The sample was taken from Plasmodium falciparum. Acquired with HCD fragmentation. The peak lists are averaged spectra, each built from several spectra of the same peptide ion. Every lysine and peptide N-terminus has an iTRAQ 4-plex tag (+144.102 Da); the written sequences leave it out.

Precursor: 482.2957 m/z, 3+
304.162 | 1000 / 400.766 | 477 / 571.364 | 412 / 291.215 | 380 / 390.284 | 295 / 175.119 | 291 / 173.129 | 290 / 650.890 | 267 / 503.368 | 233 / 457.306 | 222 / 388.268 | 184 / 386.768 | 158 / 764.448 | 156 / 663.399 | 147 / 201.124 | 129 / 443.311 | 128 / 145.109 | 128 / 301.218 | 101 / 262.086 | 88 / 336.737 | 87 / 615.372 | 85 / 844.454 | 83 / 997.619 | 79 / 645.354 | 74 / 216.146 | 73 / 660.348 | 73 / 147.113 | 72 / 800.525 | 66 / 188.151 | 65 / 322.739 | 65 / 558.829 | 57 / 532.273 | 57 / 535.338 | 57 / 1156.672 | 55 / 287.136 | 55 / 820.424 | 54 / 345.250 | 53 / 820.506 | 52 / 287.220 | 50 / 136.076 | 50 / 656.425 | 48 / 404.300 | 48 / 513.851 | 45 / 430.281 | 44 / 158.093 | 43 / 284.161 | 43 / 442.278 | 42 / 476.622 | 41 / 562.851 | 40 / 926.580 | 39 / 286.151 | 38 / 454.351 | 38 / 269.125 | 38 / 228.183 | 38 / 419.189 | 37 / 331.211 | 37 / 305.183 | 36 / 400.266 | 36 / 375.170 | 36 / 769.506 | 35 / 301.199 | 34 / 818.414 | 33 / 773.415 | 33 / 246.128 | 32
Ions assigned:
304.162 y2+
400.766 b5++
571.364 b8++
175.119 y1+
457.306 b6++
145.109 intact tag
301.218 b3++
336.737 b4++
615.372 y9++
844.454 y7+
645.354 y5+
216.146 b1+
800.525 b5+
188.151 a1+
558.829 y8++
532.273 y4+
287.136 y2-NH3+
513.851 b7++
158.093 y1-NH3+
476.622 prec-NH3+++
562.851 b8-NH3++
286.151 y2-H2O+
419.189 y3+
773.415 y6+
Proposed peptide: ALKAQLIDER 99%
Modifications: only the fixed ones
Chemical formula: C58[13C]6H113N17[15N]2O18
Order taken from the database: none